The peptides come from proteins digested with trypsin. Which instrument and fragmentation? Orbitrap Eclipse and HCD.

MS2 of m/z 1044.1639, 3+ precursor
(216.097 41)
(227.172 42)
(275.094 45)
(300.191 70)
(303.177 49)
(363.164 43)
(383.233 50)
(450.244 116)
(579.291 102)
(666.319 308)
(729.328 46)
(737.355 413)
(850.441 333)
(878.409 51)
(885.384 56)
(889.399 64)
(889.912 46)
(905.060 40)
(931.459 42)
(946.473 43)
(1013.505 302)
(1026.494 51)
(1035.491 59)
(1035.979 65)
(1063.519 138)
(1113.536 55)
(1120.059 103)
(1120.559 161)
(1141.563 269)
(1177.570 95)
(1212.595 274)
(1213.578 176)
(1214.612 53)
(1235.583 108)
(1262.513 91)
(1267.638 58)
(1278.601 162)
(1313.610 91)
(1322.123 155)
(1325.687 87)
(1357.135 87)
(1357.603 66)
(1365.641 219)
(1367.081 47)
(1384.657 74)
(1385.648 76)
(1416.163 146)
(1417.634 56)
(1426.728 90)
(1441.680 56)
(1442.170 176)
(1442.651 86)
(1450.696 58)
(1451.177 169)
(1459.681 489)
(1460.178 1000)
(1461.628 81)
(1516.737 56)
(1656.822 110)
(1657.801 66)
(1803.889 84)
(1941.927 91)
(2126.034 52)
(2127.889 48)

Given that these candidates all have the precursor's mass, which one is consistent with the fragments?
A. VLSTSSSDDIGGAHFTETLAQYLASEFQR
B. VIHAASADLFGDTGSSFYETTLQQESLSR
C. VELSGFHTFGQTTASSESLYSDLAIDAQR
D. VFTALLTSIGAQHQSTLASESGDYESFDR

Candidate A. Matched b and y ion counts: 23 for A, 2 for B, 1 for C and 1 for D.

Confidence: near certain
Fragment assignments:
b3: 300.191
y2: 303.177
int(AQY): 363.164
b4-H2O: 383.233
y3: 450.244
y4: 579.291
y5: 666.319
y6: 737.355
y7: 850.441
y8: 1013.505
y18-NH3²⁺: 1026.494
y19²⁺: 1063.519
y20²⁺: 1120.059
y20²⁺ M+1: 1120.559
y9: 1141.563
y21²⁺: 1177.570
y10: 1212.595
y23²⁺: 1278.601
y24-NH3²⁺: 1313.610
y24²⁺: 1322.123
y11: 1325.687
y25-NH3²⁺: 1357.135
y25²⁺: 1365.641
y26²⁺: 1416.163
y12: 1426.728
y27-NH3²⁺: 1451.177
y27²⁺: 1459.681
y27²⁺ M+1: 1460.178
y14: 1656.822
y15: 1803.889
y19: 2126.034